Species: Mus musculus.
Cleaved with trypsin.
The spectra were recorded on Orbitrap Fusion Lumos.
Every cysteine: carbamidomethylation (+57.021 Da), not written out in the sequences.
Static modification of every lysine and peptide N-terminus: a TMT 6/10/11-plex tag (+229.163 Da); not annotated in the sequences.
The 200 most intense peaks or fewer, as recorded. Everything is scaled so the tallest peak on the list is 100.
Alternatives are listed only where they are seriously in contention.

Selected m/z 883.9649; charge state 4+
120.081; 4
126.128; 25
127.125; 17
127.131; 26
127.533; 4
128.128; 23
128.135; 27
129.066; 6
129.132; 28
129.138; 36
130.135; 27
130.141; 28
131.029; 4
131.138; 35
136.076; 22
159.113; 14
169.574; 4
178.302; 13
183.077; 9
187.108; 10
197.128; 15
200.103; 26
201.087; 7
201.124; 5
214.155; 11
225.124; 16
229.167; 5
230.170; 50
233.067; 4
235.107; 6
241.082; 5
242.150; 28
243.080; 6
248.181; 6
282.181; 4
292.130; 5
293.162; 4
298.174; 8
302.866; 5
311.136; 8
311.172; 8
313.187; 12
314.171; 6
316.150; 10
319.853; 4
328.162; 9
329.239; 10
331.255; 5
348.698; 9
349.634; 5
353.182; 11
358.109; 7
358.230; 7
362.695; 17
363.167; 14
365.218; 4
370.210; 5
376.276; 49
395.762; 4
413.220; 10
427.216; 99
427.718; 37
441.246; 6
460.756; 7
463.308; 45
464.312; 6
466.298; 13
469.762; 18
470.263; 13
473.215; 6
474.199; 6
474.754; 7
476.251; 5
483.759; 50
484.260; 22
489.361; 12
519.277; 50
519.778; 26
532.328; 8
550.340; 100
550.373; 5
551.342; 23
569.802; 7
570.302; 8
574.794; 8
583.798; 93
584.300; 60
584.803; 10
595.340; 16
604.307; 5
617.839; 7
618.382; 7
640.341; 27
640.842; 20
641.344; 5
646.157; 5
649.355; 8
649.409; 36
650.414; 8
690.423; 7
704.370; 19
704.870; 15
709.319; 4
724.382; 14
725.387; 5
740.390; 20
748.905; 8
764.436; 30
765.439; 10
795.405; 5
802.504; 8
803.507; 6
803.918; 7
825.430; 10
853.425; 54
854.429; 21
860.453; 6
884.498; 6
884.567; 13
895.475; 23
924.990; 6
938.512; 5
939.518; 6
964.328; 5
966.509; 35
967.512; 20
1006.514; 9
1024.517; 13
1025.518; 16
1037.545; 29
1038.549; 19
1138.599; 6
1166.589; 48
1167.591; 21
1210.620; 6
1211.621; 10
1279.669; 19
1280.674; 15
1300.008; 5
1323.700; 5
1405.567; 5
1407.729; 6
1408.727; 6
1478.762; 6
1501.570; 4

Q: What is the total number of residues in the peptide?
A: 27 residues long.

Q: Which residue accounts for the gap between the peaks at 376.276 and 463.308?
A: The gap equals 87.032 and corresponds to serine (S), which has a residue mass of 87.032.

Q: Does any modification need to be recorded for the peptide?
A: None.

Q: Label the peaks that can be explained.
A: y1 (376.276); y2 (463.308); y3 (550.340); y4 (649.409); y5 (764.436); y6 (895.475); y7 (1024.517); y9 (1210.620); y10 (1323.700); b1 (329.239); b2 (466.298); b3 (595.340); b3++ (298.174); b4 (724.382); b4++ (362.695); b5 (853.425); b5++ (427.216); b6 (966.509); b6++ (483.759); b7 (1037.545); b7++ (519.277); b8 (1166.589); b8++ (583.798); b9 (1279.669); b9++ (640.341); b10 (1407.729); b10++ (704.370); b11 (1478.762); b12++ (803.918); b13++ (860.453); y3-H2O (532.328); y7-H2O (1006.514); b6-H2O++ (474.754); b8-H2O++ (574.794); b12-NH3++ (795.405); a5 (825.430); a6 (938.512); a8 (1138.599); int SV-CO (159.113); int AE-H2O (183.077); int SV (187.108); int QA (200.103); int AE (201.087); int IS (201.124); int LQ-CO (214.155); int YA (235.107); int LQ (242.150); int QY (292.130); int LQA (313.187); int EIA (314.171); int SVE (316.150); int QAQ (328.162); int QYA (363.167); int QIQ (370.210); int LQAQ (441.246); int IQYA (476.251); Y immonium (136.076); tag ion (230.170); reporter ion (126.128); reporter ion (127.125); reporter ion (127.131); reporter ion (128.128); reporter ion (128.135); reporter ion (129.132); reporter ion (129.138); reporter ion (130.135); reporter ion (130.141); reporter ion (131.138); b5++ isotope (427.718); y2 isotope (464.312); b6++ isotope (484.260); b7++ isotope (519.778); y3 isotope (551.342); b8++ isotope (584.300); b8++ 2nd isotope (584.803); b9++ isotope (640.842); b9++ 2nd isotope (641.344); y4 isotope (650.414); b10++ isotope (704.870); b4 isotope (725.387); y5 isotope (765.439); b5 isotope (854.429); a6 isotope (939.518); b6 isotope (967.512); b7 isotope (1038.549); b8 isotope (1167.591); b9 isotope (1280.674); b10 isotope (1408.727)

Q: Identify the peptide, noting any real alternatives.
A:
#1 VHEEEIAELQAQIQYAQISVEMDVSSK, 99%